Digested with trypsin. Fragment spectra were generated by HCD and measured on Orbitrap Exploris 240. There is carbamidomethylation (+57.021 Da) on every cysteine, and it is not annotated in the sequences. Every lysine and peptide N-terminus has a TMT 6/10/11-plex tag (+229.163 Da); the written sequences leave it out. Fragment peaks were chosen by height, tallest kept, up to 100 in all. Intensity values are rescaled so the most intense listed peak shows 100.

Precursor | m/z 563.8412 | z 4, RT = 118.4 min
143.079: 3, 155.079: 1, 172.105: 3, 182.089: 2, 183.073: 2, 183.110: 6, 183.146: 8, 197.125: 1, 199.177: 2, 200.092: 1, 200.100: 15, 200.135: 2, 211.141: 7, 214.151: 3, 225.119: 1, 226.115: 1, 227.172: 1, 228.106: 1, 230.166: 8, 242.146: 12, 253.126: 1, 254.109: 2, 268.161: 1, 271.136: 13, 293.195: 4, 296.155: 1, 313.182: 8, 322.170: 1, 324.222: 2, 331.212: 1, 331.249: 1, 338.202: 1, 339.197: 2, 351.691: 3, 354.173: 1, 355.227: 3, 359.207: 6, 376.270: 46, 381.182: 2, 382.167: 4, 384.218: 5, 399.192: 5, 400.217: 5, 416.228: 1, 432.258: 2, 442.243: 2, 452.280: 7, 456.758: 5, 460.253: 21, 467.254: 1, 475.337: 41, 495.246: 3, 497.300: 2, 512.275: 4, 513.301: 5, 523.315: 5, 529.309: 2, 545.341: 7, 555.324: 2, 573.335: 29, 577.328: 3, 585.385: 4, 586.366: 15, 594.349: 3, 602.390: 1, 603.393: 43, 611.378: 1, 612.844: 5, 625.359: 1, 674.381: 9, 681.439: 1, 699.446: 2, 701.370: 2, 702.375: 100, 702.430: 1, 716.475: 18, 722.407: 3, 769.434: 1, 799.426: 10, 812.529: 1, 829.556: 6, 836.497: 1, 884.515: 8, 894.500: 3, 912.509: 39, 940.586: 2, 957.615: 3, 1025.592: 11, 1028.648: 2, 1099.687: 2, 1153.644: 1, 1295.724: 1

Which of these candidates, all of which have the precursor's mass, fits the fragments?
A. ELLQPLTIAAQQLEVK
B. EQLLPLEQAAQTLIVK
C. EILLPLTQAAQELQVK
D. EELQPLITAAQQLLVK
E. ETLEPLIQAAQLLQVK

E
How many b and y ions match? 4 for A, 3 for B, 6 for C, 9 for D and 17 for E.

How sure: secure
Ions assigned: 143.079 AA internal; 172.105 QA-CO internal; 183.146 PL-CO internal; 199.177 LI-CO internal; 200.100 QA internal; 211.141 PL internal; 214.151 IQ-CO internal; 227.172 LI internal; 230.166 tag ion; 242.146 IQ internal; 271.136 QAA internal; 313.182 IQA internal; 324.222 PLI internal; 331.212 a1; 355.227 LIQ internal; 359.207 b1; 376.270 y1; 384.218 IQAA internal; 399.192 QAAQ internal; 432.258 a2; 442.243 b2-H2O; 452.280 PLIQ internal; 460.253 b2; 475.337 y2; 523.315 PLIQA internal; 545.341 a3; 555.324 b3-H2O; 573.335 b3; 585.385 y3-H2O; 586.366 y3-NH3; 594.349 PLIQAA internal; 603.393 y3; 674.381 a4; 699.446 y4-NH3; 702.375 b4; 716.475 y4; 799.426 b5; 812.529 y5-NH3; 829.556 y5; 884.515 a6; 894.500 b6-H2O; 912.509 b6; 940.586 y6-NH3; 957.615 y6; 1025.592 b7; 1028.648 y7; 1099.687 y8; 1153.644 b8; 1295.724 b10